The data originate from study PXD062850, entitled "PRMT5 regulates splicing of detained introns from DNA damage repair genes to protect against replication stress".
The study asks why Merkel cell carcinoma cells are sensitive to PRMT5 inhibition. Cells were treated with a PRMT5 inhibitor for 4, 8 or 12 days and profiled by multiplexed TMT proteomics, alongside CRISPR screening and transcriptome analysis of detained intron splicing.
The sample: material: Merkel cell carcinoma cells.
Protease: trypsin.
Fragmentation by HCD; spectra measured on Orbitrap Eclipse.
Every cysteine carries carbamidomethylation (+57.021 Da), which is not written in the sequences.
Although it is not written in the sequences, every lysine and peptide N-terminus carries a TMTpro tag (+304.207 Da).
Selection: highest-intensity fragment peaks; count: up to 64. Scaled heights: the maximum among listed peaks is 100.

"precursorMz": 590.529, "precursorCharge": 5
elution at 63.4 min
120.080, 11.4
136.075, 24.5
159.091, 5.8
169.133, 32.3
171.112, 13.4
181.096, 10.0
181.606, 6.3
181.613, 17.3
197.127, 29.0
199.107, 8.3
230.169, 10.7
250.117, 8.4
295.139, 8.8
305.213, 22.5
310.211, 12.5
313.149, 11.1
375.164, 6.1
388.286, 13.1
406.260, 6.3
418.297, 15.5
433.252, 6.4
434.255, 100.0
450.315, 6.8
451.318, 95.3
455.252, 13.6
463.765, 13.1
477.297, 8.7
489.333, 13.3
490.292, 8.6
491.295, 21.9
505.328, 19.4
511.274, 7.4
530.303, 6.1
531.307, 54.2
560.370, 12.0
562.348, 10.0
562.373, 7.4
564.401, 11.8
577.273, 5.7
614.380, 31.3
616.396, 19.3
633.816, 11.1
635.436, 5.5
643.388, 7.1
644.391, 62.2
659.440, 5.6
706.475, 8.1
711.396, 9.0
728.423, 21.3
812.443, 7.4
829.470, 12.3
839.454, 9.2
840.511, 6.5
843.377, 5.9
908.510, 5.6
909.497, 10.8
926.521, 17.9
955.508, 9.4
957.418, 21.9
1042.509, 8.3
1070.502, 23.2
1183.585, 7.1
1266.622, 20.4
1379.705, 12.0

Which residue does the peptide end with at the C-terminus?
K, lysine.

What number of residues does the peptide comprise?
Length: 21 residues.

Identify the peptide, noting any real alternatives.
EPIPVLPTVHYNMGGIPTNYK (high)

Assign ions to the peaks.
immonium Y 136.075 | int. PV-CO 169.133 | int. GI 171.112 | int. PT-H2O 181.096 | int. PV 197.127 | int. PT 199.107 | int. PTN-H2O 295.139 | tag ion 305.213 | int. IPV 310.211 | int. PTN 313.149 | a1 406.260 | b1 434.255 | y1 451.318 | y5-NH3 2+ 455.252 | y5 2+ 463.765 | b2 531.307 | y2 614.380 | a3 616.396 | b3 644.391 | y3-NH3 711.396 | y3 728.423 | y4-NH3 812.443 | y4 829.470 | b5 840.511 | y5-H2O 908.510 | y5-NH3 909.497 | y5 926.521 | b15 2+ 955.508

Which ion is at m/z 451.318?
m/z 451.318 is due to y1, that is, the last residue (K), charge 1+.

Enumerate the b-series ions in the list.
b1, b2, b3, b5 and b15.

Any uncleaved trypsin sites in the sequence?
No.

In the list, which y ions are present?
y1, y2, y3, y4 and y5.